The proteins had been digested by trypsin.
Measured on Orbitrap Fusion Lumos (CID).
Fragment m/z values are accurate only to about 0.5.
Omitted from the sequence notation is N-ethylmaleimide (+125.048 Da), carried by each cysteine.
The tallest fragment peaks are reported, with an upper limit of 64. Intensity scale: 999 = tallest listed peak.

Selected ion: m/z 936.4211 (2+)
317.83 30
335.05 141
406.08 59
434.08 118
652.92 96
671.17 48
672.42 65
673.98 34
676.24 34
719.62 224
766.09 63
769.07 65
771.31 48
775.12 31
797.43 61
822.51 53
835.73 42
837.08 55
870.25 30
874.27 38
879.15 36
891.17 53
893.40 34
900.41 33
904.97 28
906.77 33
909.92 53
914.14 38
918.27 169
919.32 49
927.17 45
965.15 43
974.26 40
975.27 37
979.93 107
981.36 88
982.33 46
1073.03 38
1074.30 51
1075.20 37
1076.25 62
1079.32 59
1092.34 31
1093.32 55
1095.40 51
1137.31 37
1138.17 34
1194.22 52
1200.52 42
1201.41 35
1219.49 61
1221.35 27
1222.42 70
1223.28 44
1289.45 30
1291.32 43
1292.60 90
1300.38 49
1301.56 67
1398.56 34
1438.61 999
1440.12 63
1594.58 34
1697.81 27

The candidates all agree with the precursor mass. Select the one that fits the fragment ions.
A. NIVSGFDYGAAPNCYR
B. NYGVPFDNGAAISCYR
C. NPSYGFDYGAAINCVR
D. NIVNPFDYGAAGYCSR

B fits best.

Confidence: 99%
What each peak is: 652.92 (y4), 766.09 (y5), 837.08 (y6), 1079.32 (y9), 671.17 (y11++), 1438.61 (y12), 719.62 (y12++), 1594.58 (y14), 335.05 (b3), 434.08 (b4), 1219.49 (b12), 891.17 (y7-NH3), 317.83 (b3-NH3), 775.12 (b7-H2O), 1289.45 (b13-NH3), 406.08 (a4)